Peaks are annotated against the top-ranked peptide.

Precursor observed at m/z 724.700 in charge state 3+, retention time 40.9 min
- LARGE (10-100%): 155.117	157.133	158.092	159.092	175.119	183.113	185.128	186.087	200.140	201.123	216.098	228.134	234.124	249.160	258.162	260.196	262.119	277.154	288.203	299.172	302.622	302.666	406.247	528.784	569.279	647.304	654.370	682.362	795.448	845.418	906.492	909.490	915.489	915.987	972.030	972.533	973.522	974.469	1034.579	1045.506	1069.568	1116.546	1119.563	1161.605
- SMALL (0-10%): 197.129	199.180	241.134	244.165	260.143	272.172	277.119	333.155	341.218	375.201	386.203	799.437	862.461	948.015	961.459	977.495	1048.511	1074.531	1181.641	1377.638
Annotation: y3 at 406.247 | y6 at 845.418 | y7 at 974.469 | y8 at 1045.506 | y9 at 1116.546 | y11 at 1377.638 | b5 at 569.279 | b6 at 682.362 | b7 at 795.448 | b8 at 909.490 | b9++ at 528.784 | a6 at 654.370 | internal-NFA at 333.155 | internal-NII at 341.218 | internal-INF at 375.201
Peptide: NRPSNIINFAAEYFEMKK
Certainty: firm, 99%
Alternatives: none found
Elemental formula: C98H150N26O28S | Calculated mass: 2171.0834 Da | Bonds covered: 9 of 17 | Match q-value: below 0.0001 | Taxon: Echinococcus multilocularis | Neutral mass: 2171.078 Da

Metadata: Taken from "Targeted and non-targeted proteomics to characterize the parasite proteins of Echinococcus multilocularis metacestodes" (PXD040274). The sample under study is from Echinococcus multilocularis. Recorded for this sample: material: metacestode vesicle tissue; method: nanoLC C18, Q Exactive, data-dependent label-free. Digestion protease: trypsin. Dissociation method: HCD.